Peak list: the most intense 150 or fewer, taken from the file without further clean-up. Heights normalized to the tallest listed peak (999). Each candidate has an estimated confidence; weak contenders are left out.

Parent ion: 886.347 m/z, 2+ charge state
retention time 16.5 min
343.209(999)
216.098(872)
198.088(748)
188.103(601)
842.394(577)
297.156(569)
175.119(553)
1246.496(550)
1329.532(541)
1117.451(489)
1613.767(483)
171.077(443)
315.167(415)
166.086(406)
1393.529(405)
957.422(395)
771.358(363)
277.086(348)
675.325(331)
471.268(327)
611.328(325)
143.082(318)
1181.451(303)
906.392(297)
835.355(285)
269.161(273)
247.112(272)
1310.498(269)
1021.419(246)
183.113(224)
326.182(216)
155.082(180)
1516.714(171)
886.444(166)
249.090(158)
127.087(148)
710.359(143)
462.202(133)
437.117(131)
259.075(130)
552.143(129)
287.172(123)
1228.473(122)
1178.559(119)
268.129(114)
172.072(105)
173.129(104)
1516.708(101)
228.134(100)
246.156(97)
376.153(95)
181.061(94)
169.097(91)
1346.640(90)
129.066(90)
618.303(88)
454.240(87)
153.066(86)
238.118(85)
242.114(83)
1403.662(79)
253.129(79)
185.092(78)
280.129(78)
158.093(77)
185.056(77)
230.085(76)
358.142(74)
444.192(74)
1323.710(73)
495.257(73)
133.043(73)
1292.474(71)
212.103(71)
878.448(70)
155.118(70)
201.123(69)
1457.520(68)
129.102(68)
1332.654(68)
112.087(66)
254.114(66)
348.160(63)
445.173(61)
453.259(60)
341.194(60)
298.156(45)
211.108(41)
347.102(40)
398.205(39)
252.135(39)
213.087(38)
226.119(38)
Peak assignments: y1 at 175.119, y2 at 246.156, y3 at 343.209, y4 at 471.268, y5 at 618.303, y6 at 675.325, y7 at 835.355, y8 at 906.392, y9 at 1021.419, y10 at 1181.451, y11 at 1310.498, y12 at 1457.520, b2 at 216.098, b3 at 315.167, b4 at 462.202, y1-NH3 at 158.093, y3-NH3 at 326.182, y4-H2O at 453.259, y4-NH3 at 454.240, y6-CH4SO at 611.328, y7-CH4SO at 771.358, y8-CH4SO at 842.394, y9-CH4SO at 957.422, y10-CH4SO at 1117.451, y11-CH4SO at 1246.496, y11-H2O at 1292.474, y12-CH4SO at 1393.529, b2-H2O at 198.088, b3-H2O at 297.156, b4-CH4SO at 398.205, b4-H2O at 444.192, b4-NH3 at 445.173, a2 at 188.103, a3 at 287.172, int PA at 169.097, int TV-CO at 173.129, int TV-H2O at 183.113, int TV at 201.123, int QP at 226.119, int VM[Oxidation] at 247.112, int M[Oxidation]E-CO at 249.090, int M[Oxidation]E-H2O at 259.075, int M[Oxidation]E at 277.086, int C[Carbamidomethyl]DA at 347.102, int TVM[Oxidation] at 348.160, int VM[Oxidation]E-H2O at 358.142, int VM[Oxidation]E at 376.153, int M[Oxidation]EC[Carbamidomethyl] at 437.117, int M[Oxidation]EC[Carbamidomethyl]D at 552.143, immonium R-NH3 at 112.087, immonium C(cam) at 133.043
Putative peptide: NTVM[Oxidation]EC[Carbamidomethyl]DAC[Carbamidomethyl]GM[Oxidation]QPAR
How sure: 99%
Mods: oxidation on M4, carbamidomethylation on C6, carbamidomethylation on C9 and oxidation on M11; Intensity explained: 70%; Cleavages seen: 13 of 14; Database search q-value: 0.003; Residues whose order the peaks leave open: N1-T2

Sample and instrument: Organism: Equus caballus. The sample: material: superficial digital flexor tendon fascicles; time: 1-2 years. The sample was digested using trypsin. The instrument used was Q Exactive.